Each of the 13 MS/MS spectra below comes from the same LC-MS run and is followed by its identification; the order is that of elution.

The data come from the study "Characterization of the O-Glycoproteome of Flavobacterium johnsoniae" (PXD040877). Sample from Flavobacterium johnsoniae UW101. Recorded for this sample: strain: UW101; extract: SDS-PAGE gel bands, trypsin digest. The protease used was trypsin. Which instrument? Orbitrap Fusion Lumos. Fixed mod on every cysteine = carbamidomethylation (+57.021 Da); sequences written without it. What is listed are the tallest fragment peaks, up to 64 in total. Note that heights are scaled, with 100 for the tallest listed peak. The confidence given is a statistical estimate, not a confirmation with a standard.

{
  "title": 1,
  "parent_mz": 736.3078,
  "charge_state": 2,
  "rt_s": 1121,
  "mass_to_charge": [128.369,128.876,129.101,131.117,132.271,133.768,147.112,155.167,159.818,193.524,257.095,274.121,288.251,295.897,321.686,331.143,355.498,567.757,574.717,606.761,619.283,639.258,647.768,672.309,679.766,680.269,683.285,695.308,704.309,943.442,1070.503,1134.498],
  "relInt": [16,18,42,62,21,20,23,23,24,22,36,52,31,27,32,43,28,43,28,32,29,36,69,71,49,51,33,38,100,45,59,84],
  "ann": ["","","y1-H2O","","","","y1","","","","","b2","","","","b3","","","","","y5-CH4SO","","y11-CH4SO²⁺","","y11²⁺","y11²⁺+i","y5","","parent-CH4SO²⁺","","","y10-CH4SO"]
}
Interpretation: ICGASHYNM(ox)QM(ox)K [90%]

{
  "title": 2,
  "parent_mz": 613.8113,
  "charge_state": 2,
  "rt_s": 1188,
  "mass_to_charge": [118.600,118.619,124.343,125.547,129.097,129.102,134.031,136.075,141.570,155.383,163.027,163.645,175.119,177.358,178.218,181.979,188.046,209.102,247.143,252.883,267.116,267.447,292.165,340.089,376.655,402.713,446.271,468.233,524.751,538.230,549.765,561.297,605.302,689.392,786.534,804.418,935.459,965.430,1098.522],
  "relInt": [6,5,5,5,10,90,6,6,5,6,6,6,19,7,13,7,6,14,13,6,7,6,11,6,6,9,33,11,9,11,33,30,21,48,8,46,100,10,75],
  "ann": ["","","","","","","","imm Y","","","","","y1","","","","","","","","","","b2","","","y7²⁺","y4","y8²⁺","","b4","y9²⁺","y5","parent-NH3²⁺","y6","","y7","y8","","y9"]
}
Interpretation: KYMDKDATVR [99%]

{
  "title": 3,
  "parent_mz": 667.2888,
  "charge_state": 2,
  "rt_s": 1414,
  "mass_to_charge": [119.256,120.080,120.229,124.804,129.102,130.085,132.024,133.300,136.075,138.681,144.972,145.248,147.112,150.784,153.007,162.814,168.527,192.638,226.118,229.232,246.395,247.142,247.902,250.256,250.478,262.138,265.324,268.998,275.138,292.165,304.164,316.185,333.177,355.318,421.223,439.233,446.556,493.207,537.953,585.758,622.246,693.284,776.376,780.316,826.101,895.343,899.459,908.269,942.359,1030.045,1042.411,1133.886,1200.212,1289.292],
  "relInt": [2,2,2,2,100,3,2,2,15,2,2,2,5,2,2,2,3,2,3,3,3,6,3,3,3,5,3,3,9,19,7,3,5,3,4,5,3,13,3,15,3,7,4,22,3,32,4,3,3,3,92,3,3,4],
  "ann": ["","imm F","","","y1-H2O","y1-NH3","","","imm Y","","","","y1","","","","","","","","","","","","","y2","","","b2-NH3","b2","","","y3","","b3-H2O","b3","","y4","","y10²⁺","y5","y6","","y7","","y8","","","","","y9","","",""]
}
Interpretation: YKFDSAECADK [99%]

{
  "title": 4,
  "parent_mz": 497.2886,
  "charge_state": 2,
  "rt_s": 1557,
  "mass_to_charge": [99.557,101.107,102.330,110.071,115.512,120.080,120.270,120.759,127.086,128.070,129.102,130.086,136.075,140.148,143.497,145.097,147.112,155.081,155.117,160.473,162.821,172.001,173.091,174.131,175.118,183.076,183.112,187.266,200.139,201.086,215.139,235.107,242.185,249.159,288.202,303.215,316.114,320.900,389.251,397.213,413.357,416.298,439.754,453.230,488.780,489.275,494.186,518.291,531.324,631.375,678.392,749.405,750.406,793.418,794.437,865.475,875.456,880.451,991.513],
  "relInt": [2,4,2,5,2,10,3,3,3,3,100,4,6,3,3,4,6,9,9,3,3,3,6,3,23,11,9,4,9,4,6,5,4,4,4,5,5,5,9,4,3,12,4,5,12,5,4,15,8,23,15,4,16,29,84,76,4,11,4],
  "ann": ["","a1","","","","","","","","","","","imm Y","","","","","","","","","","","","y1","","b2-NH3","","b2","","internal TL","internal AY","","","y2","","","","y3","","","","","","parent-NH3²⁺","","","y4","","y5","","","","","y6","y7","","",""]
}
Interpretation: KAYLETLR [99%]

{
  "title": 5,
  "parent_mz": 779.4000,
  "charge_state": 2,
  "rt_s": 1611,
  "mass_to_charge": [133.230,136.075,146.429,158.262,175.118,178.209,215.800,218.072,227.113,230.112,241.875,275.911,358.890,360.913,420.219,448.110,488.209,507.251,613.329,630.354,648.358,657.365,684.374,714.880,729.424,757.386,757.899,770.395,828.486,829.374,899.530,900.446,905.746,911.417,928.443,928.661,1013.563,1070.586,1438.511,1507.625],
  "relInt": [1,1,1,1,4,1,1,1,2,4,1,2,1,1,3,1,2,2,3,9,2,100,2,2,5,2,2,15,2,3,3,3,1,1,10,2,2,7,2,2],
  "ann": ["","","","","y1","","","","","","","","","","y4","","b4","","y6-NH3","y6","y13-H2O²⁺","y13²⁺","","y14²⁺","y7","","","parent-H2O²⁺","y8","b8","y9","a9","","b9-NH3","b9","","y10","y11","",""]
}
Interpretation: EDSRGNAVVPLTGSR [99%]

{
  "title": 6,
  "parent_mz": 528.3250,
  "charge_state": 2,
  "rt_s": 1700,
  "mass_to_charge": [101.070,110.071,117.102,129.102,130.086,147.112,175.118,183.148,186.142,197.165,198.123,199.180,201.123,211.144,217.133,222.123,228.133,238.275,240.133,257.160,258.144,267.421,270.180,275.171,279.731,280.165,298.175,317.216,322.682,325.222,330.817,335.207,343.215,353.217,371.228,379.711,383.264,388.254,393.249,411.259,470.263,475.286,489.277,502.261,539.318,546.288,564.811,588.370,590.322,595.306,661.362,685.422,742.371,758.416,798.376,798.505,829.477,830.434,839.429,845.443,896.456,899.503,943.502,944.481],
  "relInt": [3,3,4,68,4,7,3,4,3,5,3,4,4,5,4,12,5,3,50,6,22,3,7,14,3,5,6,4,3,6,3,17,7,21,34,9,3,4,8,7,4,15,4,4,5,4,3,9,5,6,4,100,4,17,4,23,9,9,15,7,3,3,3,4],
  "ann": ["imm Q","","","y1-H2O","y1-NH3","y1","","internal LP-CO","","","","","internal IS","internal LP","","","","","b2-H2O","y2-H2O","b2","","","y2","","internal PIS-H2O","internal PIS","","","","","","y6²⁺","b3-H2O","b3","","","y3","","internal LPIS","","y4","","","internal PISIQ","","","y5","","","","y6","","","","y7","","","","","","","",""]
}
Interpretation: EKLPISIQK [99%]

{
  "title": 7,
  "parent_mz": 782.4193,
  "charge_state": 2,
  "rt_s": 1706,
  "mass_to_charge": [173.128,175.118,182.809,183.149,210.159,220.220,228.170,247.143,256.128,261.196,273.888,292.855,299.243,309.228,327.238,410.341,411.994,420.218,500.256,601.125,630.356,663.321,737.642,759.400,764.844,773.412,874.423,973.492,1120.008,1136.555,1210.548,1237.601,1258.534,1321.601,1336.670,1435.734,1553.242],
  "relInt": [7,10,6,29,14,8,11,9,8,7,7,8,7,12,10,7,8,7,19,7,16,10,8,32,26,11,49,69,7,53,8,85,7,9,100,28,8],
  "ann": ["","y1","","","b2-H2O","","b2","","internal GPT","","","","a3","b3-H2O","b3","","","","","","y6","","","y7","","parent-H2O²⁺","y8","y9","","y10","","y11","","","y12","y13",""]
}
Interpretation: KVVTYVDETVGPTR [99%]

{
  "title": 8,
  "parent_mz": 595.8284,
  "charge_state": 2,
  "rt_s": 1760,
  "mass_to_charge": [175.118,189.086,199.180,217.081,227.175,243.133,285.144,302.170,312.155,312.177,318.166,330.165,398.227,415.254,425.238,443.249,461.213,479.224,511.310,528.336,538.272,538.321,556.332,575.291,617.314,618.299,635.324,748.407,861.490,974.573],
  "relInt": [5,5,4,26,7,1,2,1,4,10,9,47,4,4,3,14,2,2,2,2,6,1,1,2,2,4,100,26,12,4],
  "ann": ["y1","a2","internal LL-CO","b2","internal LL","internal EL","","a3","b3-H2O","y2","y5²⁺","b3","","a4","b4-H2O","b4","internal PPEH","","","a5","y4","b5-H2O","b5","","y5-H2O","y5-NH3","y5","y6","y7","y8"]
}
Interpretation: SELLLPPEHR [99%]

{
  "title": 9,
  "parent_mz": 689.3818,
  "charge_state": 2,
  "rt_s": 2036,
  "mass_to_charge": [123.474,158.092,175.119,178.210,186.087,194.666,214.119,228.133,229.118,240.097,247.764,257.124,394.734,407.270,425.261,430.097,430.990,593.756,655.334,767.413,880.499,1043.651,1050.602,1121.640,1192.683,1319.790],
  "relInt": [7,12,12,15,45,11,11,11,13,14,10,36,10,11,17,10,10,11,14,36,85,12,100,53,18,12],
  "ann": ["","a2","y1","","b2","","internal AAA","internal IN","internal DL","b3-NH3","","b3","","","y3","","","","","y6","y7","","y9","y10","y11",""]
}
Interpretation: NAAAGIIINDLHR [99%]

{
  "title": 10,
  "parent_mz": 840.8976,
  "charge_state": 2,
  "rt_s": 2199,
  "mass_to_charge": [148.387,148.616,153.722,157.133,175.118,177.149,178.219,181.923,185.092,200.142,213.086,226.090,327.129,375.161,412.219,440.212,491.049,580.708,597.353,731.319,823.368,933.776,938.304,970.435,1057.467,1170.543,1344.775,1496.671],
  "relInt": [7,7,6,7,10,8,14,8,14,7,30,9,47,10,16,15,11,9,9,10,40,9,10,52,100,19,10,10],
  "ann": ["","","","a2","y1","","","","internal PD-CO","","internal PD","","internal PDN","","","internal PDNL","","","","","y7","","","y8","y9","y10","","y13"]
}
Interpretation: IAPDNLSFGNNYAER [90%]

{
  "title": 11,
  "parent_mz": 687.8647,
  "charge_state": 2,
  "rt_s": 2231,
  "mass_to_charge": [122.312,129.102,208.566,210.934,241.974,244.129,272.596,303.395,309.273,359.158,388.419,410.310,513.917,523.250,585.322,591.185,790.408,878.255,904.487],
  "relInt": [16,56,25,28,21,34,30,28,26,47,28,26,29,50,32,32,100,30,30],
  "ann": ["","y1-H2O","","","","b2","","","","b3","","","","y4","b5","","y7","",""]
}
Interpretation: KDDLIGPIFNDK [90%]

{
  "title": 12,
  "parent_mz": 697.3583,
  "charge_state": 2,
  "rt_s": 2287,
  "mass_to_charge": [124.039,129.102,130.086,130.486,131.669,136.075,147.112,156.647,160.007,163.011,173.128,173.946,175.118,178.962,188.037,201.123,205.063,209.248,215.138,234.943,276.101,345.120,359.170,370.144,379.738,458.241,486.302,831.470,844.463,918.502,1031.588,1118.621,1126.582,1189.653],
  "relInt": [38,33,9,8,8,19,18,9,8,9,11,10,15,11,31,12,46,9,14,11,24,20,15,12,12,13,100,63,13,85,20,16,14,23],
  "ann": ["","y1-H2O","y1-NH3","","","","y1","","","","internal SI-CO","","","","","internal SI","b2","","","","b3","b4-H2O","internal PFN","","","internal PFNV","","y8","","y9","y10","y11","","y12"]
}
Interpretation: GM(ox)ASISPFNVAGVK [90%]

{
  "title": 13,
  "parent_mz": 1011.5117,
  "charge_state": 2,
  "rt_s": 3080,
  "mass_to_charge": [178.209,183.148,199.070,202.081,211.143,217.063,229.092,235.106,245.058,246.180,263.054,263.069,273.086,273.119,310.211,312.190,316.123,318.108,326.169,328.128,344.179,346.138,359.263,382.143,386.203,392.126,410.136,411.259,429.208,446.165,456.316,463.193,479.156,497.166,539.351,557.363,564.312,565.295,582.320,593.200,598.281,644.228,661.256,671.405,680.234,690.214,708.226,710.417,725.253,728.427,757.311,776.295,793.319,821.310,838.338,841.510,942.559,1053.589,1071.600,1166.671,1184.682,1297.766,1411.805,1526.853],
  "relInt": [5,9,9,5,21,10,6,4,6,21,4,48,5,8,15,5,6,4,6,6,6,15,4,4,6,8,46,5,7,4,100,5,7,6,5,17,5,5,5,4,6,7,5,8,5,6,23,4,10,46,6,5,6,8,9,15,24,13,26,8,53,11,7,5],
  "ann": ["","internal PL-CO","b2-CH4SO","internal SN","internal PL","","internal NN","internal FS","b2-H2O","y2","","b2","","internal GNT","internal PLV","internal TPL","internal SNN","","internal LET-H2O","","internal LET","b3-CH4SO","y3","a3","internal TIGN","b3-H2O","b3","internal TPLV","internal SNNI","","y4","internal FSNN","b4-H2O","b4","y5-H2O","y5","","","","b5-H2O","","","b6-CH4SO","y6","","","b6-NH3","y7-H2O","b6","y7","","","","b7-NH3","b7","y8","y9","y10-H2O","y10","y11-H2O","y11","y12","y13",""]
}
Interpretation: M(ox)DFSNNILETIGNTPLVK [99%]